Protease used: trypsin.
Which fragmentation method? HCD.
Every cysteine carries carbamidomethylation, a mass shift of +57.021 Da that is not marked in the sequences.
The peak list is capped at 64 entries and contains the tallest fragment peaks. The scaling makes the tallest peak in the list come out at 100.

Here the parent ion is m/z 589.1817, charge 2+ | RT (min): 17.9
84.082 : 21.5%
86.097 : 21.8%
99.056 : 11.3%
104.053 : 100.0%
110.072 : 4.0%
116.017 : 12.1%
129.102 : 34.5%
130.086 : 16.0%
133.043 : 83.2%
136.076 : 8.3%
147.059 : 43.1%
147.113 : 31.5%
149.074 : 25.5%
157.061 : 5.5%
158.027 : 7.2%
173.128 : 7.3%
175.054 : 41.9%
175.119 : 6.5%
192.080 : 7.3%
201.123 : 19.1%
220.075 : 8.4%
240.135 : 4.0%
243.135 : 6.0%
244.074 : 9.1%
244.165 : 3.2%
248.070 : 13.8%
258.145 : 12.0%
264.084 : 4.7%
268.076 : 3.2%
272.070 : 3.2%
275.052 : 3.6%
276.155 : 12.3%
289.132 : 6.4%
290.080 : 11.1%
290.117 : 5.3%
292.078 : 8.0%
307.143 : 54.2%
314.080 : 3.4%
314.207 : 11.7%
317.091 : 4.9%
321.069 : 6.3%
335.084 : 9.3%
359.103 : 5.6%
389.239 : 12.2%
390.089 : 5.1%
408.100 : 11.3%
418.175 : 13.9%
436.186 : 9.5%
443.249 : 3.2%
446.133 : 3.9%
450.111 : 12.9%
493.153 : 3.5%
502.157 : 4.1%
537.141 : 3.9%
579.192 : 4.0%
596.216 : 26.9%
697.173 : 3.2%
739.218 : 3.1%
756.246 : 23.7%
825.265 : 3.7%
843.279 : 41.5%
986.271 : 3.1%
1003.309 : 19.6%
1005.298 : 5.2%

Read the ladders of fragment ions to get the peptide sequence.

For the precursor at m/z 589.1817 in charge state 2+, the neutral mass is 1176.349 Da.

Reading from the C-terminal end, the y series starts at water plus a proton (19.018):
y1 147.113: +128.095 = K
y2 307.143: +160.030 = C(+57.02)
y3 436.186: +129.043 = E
y4 596.216: +160.030 = C(+57.02)
y5 756.246: +160.030 = C(+57.02)
y6 843.279: +87.033 = S
y7 1003.309: +160.030 = C(+57.02)
Spacing between the final y ion and MH+: 174.05 = a gap consistent with S + S

Stepping through the b ions from the N-terminus, beginning from a proton (1.007):
b(n) 175.054: +174.047 = a gap consistent with S + S
b(n) 335.084: +160.030 = C(+57.02)

The steps fix [gap 174.047]CSCCECK, where a mass stands for residues that they leave open.

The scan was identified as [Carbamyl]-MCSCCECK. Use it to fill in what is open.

174.047 = [Carbamyl]-M (calculated 174.046)
Its calculated mass is 1176.349 Da, and the precursor gives 1176.349.

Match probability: 0.99
Peak identities: [(147.113, "y1"), (307.143, "y2"), (436.186, "y3"), (596.216, "y4"), (756.246, "y5"), (843.279, "y6"), (1003.309, "y7"), (502.157, "y7++"), (175.054, "b1"), (335.084, "b2"), (129.102, "y1-H2O"), (130.086, "y1-NH3"), (289.132, "y2-H2O"), (290.117, "y2-NH3"), (418.175, "y3-H2O"), (579.192, "y4-NH3"), (739.218, "y5-NH3"), (825.265, "y6-H2O"), (493.153, "y7-H2O++"), (147.059, "a1"), (220.075, "CS-CO internal"), (248.070, "CS internal"), (272.070, "CE-H2O internal"), (290.080, "CE internal"), (321.069, "CC internal"), (390.089, "CSC-H2O internal"), (408.100, "CSC internal"), (450.111, "CCE internal"), (537.141, "SCCE internal"), (84.082, "K-NH3 immonium"), (104.053, "M immonium"), (133.043, "C(cam) immonium")]